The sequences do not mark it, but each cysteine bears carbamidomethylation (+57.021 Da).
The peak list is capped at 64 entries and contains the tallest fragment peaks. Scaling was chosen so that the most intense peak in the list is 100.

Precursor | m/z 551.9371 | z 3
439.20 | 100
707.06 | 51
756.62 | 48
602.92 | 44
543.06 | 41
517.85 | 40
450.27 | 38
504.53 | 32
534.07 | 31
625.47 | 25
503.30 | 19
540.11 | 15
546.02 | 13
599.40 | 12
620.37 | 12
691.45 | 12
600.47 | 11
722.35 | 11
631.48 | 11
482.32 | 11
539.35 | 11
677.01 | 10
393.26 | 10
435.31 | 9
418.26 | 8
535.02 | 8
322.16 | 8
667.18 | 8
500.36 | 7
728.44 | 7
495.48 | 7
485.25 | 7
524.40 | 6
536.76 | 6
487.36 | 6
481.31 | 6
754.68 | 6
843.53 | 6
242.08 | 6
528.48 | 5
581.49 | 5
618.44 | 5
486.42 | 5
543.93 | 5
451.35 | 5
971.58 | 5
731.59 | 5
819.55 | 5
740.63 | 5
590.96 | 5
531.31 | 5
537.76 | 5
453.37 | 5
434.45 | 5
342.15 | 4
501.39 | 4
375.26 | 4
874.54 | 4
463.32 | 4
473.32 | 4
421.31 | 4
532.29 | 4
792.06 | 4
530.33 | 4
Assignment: HGPDDAEIQAAVGAFR (prob. 0.99)
Modifications: none
Theoretical neutral mass: 1652.7907 Da
Error: -0.7 ppm
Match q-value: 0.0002
Species: Bacillus subtilis
Residues whose order the peaks leave open: H1-E7, A11-V12, F15-R16
Annotated peaks:
ion	m/z
y2	322.16
y3-H2O	375.26
y3	393.26
b8++	418.26
y4	450.27
y4 13C	451.35
b9++	482.32
b10++	517.85
parent-H2O+++	546.02
b12++	602.92
y6	620.37
b13++	631.48
y7	691.45
b7	722.35
y8	819.55

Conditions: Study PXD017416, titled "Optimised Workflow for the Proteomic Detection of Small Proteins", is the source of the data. Sample: Bacillus subtilis subsp. subtilis str. 168. Sample conditions: strain: 168 trp+; material: cells; extract: trypsin digest; method: LTQ Orbitrap Elite, CID. Protease used: trypsin. Fragmentation method: CID. Fragment m/z values are accurate only to about 0.5.